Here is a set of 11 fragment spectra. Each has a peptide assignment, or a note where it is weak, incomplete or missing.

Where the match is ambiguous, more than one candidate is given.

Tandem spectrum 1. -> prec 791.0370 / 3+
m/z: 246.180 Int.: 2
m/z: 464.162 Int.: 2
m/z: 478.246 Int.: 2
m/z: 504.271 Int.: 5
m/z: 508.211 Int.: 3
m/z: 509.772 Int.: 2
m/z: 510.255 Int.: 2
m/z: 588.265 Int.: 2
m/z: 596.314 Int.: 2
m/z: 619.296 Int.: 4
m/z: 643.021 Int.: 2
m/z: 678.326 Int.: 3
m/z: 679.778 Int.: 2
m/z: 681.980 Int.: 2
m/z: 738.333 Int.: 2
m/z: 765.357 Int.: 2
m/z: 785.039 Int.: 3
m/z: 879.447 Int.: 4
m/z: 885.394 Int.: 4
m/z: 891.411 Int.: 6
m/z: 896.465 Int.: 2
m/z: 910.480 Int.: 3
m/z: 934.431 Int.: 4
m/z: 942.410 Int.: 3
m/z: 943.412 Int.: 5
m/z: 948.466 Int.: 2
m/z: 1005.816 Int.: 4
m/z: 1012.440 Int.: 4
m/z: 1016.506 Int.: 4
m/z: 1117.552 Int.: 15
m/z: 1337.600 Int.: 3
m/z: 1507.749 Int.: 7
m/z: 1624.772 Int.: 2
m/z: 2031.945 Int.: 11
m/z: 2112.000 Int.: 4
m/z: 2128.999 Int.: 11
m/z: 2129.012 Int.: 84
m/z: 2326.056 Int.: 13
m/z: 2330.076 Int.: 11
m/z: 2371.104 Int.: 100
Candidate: (+26.02)-TDPHLC(+57.02)DFLETHFLDEEVK (prob. 0.80)
Peak annotations:
246.180 y2
504.271 y4
619.296 y5
879.447 y7
1016.506 y8
1117.552 y9
891.411 y14²⁺
2031.945 y16
2128.999 y17
934.431 b15²⁺
2112.000 y17-NH3
1337.600 b11-H2O
785.039 prec-H2O³⁺
2371.104 prec

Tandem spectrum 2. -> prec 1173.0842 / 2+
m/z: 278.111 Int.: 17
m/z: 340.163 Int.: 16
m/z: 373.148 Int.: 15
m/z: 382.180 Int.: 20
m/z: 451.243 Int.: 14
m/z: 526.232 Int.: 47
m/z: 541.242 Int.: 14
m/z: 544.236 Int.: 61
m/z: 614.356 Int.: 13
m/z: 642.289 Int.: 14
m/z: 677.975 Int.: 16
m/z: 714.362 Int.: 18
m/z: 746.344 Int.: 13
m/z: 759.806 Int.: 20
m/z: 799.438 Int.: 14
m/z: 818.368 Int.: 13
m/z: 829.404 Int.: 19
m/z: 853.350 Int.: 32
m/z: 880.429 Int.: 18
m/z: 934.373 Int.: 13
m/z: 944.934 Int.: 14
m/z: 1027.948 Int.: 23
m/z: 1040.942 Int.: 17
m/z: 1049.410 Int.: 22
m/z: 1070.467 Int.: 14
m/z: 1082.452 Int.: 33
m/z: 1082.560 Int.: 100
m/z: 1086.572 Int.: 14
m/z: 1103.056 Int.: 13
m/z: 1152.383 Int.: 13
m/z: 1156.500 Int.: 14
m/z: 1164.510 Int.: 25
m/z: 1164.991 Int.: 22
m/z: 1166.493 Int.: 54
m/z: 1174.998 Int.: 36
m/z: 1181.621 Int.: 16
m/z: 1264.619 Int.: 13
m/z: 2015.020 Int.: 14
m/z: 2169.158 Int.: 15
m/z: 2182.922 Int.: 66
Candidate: TETITGFQ(+0.98)VDAVPAN(+0.98)GQTPIQR (prob. 0.35)
Peak annotations:
614.356 y5
799.438 y7
1082.560 y10
1181.621 y11

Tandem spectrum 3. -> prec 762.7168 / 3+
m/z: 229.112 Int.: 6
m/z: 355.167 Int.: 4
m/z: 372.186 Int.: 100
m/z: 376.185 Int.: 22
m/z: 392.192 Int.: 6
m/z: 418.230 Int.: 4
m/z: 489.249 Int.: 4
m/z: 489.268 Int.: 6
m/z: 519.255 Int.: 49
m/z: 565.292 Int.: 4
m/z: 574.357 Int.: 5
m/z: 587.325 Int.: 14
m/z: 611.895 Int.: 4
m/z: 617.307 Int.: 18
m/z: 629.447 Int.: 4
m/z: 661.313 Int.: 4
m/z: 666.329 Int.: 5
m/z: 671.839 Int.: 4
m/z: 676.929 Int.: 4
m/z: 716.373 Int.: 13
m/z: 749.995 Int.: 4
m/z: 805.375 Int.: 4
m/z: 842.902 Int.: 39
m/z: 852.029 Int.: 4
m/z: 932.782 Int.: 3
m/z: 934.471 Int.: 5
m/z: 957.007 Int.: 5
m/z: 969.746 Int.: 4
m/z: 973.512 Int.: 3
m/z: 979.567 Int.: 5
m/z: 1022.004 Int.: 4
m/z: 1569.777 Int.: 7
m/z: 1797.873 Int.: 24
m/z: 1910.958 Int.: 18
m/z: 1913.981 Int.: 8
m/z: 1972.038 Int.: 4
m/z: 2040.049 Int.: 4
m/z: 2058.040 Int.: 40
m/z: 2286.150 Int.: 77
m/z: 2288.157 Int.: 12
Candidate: VEFLLN(+0.98)AHSSKDEVQ(+0.98)NAVQR (prob. 0.85)
Peak annotations:
587.325 y5
716.373 y6
1569.777 y14
842.902 y15²⁺
1797.873 y16
1910.958 y17
2058.040 y18
376.185 b3
489.268 b4
671.839 b12²⁺
2040.049 y18-H2O
2286.150 prec

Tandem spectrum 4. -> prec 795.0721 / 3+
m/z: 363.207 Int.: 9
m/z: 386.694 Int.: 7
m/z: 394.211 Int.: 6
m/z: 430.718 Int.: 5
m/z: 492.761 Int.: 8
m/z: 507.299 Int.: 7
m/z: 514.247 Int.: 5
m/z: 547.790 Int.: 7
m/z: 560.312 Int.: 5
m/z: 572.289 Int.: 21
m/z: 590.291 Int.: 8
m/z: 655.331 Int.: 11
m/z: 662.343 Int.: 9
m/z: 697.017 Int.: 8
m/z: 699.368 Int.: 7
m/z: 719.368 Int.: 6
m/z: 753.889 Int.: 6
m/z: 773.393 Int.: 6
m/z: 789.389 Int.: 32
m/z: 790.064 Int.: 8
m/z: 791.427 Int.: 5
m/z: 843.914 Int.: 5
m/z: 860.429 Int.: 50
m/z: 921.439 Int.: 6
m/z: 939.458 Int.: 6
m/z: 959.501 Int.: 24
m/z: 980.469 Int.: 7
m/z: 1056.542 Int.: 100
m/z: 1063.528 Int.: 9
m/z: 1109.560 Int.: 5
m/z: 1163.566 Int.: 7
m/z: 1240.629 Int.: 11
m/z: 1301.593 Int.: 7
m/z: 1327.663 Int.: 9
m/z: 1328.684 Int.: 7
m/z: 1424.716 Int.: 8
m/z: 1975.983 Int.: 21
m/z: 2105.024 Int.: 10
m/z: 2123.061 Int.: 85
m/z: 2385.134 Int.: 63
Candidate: FLFVDKN(+0.98)FIN(+0.98)SPVAQADWAAK (prob. 0.85)
Peak annotations:
590.291 y5
789.389 y7
860.429 y8
430.718 y8²⁺
959.501 y9
1056.542 y10
572.289 y11²⁺
1975.983 y18
2123.061 y19
507.299 b4
1240.629 b10
1327.663 b11
1424.716 b12
2105.024 y19-H2O
1109.560 y20-H2O²⁺
655.331 b11-H2O²⁺
753.889 b13-NH3²⁺

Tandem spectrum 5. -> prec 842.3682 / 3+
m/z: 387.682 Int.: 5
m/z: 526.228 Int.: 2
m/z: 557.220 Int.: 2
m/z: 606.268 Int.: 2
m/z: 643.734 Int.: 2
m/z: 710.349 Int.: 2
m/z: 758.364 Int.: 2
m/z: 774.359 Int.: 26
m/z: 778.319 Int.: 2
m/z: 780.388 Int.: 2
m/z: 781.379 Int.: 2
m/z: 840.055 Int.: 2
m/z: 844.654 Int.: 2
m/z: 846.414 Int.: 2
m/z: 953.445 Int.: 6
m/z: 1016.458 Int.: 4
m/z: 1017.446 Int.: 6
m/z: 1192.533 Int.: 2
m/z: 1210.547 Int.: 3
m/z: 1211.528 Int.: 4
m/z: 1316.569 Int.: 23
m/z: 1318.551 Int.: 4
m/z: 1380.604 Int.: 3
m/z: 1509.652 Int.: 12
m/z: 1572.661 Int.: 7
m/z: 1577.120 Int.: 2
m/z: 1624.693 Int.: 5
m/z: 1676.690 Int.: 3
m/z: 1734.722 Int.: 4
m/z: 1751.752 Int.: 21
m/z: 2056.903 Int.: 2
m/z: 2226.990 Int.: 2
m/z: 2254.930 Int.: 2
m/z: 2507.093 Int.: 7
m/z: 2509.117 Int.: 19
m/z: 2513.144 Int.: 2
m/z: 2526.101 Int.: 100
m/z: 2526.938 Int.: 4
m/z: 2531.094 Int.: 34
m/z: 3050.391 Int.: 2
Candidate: GDAGPAGP(+15.99)KGEP(+15.99)GSP(+15.99)GENGAP(+15.99)GQM(+15.99)GPR (prob. 0.20) or GDAGPAGP(+15.99)KGEP(+15.99)GSP(+15.99)GENGAP(+15.99)GQMGP(+15.99)R (prob. 0.10) or GDAGPAGP(+15.99)KGEP(+15.99)GSP(+15.99)GENGAPGQM(+15.99)GP(+15.99)R (prob. 0.10)
The site of the modification is ambiguous.
Peak annotations (first sequence):
774.359 y7
387.682 y7²⁺
1016.458 y10
1572.661 y16
2056.903 y21
526.228 b7
953.445 b11
1210.547 b14
1380.604 b16
1509.652 b17
1751.752 b20
778.319 y16-NH3²⁺
1192.533 b14-H2O
1734.722 b20-NH3
557.220 internal P(+15.99)GSP(+15.99)GE

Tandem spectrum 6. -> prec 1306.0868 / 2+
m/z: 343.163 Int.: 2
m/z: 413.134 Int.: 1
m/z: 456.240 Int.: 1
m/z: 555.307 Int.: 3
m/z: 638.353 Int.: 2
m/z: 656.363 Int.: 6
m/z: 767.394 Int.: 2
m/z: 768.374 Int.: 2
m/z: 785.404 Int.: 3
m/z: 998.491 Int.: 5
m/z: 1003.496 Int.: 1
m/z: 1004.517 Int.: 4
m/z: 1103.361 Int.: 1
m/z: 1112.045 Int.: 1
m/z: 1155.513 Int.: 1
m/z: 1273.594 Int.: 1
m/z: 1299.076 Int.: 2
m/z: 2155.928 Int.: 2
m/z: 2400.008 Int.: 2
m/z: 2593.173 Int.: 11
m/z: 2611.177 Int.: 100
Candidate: LVNEVTEFAKT(-18.01)C(+57.02)VADESAENC(+57.02)DK (prob. 0.10) or LVNEVTEFAKTC(+57.02)VADESAENC(+57.02)D(-18.01)K (prob. 0.10) or LVNEVTEFAKTC(+57.02)VAD(-18.01)ESAENC(+57.02)DK (prob. 0.10) or LVNEVTEFAKTC(+57.02)VADES(-18.01)AENC(+57.02)DK (prob. 0.05)
The site of the modification is ambiguous.
Peak annotations (first sequence):
2155.928 y19
456.240 b4
555.307 b5
656.363 b6
785.404 b7
1003.496 b9
638.353 b6-H2O
767.394 b7-H2O
768.374 b7-NH3

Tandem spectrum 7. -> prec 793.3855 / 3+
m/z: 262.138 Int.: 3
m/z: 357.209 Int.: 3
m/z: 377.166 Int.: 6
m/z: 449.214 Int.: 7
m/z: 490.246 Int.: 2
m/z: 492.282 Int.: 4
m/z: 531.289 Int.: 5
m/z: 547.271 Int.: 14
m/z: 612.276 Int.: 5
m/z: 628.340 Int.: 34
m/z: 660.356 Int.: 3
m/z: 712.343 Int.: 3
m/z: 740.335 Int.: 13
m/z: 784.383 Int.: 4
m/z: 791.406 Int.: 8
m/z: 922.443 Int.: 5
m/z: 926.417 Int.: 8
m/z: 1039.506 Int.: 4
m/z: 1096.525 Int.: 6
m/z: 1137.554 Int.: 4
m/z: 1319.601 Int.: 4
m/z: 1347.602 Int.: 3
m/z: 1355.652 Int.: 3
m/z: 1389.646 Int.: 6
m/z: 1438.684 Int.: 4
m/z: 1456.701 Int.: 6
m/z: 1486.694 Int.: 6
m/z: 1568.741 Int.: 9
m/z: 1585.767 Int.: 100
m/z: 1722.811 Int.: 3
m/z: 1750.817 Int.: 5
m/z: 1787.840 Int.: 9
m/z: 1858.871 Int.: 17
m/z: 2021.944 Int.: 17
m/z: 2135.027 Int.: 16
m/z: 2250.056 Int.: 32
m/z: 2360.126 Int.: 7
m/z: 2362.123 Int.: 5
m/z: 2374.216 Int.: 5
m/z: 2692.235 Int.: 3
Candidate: none found

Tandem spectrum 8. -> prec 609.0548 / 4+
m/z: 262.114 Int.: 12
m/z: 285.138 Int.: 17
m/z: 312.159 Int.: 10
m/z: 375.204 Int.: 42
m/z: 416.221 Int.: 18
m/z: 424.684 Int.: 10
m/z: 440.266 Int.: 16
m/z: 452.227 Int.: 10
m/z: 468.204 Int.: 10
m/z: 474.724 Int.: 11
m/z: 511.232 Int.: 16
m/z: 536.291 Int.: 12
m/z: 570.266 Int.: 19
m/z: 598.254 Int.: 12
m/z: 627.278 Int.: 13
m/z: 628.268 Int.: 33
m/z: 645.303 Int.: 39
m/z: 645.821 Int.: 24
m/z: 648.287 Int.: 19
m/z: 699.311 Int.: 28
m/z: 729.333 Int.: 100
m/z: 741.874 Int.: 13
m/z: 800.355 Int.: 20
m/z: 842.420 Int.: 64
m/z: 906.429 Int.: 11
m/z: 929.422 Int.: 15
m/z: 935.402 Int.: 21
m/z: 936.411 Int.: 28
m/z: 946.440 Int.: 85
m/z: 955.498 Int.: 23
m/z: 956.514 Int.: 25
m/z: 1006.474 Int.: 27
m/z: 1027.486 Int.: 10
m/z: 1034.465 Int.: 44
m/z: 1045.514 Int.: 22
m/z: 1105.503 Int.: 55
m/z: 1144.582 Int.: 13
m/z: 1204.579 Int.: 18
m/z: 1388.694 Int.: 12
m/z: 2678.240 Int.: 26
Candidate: ALGISPFHEHAEVVFT(-18.01)ANDSGPR (prob. 0.35)
Peak annotations:
416.221 y4
645.303 y6
946.440 y9
1045.514 y10
1144.582 y11
1388.694 b13
627.278 y6-H2O
628.268 y6-NH3
699.311 y7-NH3
929.422 y9-NH3
1027.486 y10-H2O
511.232 internal PFHE

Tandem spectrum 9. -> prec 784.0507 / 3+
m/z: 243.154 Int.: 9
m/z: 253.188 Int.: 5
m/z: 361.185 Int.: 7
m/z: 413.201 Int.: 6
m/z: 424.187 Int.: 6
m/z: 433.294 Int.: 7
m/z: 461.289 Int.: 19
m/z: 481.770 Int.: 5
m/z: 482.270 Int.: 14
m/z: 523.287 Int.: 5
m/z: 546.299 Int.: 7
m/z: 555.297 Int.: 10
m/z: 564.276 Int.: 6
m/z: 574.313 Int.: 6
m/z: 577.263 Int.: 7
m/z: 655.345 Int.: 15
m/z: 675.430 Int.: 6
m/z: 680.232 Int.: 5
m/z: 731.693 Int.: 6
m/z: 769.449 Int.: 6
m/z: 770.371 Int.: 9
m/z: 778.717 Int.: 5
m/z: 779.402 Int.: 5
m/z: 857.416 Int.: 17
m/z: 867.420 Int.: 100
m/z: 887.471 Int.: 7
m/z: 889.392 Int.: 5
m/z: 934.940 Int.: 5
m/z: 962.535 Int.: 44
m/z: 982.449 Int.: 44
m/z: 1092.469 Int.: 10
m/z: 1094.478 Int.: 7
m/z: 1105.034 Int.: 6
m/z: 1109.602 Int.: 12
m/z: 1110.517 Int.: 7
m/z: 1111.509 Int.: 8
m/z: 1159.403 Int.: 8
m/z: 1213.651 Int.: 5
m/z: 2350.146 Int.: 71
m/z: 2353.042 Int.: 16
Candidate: (+26.02)-ILAHLTGTEFMQDPDEEHLK (prob. 0.80)
Peak annotations:
655.345 y5
770.371 y6
867.420 y7
982.449 y8
1110.517 y9
253.188 b2
461.289 b4
675.430 b6
962.535 b9
481.770 b9²⁺
1109.602 b10
546.299 b10-H2O²⁺
433.294 a4
2350.146 prec

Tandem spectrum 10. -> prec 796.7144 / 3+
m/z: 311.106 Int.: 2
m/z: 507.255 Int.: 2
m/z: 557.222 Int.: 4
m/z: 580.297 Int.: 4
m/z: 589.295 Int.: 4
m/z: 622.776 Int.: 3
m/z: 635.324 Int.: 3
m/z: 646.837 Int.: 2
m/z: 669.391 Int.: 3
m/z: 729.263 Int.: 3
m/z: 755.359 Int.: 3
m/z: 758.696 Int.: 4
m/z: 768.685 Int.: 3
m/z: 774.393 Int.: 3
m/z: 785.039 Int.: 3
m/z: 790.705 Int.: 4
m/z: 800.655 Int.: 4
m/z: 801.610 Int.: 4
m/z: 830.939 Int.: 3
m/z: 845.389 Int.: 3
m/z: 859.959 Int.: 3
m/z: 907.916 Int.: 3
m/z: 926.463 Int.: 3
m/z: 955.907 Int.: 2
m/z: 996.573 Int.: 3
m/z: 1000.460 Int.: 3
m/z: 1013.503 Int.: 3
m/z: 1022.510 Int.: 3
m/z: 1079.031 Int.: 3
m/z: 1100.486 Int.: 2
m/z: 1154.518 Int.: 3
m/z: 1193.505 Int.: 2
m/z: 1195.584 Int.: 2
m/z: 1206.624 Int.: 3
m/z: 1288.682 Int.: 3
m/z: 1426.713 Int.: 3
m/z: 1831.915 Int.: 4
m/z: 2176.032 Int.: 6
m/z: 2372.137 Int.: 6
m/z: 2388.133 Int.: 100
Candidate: DPDQTDGLGLSYLSSHIAN(+0.98)VER (prob. 0.80)
Peak annotations:
589.295 y5
926.463 y8
1013.503 y9
507.255 y9²⁺
1831.915 y17
2176.032 y20
557.222 b5
729.263 b7
1022.510 y19-NH3²⁺
790.705 prec-H2O³⁺
2388.133 prec

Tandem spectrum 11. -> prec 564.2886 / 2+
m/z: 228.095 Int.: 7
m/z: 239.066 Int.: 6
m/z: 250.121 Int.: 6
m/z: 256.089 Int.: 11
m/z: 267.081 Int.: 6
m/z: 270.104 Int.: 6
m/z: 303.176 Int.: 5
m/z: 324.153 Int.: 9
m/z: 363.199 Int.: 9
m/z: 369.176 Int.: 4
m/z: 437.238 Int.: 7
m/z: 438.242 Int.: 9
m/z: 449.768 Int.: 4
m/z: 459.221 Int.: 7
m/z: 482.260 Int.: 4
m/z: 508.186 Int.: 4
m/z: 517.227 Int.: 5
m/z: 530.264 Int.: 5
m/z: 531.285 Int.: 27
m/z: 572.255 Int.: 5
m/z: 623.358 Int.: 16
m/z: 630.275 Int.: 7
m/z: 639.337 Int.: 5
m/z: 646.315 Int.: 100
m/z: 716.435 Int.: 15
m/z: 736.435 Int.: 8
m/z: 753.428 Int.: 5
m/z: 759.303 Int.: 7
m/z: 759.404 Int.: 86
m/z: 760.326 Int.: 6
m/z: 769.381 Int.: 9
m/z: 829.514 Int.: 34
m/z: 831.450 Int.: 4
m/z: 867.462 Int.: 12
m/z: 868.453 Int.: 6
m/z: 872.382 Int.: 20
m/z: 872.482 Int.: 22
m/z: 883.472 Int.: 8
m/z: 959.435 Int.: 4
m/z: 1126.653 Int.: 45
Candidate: (+26.02)-DNLLDDLQR (prob. 0.75)
Peak annotations:
303.176 y2
531.285 y4
646.315 y5
759.404 y6
872.482 y7
256.089 b2
369.176 b3
482.260 b4
239.066 b2-NH3
228.095 a2

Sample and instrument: The sample was prepared from Homo sapiens. Digest: trypsin. MS instrument: timsTOF Pro. These are deconvoluted peaks, so an ion of higher charge, the precursor included, can appear at its 1+ m/z.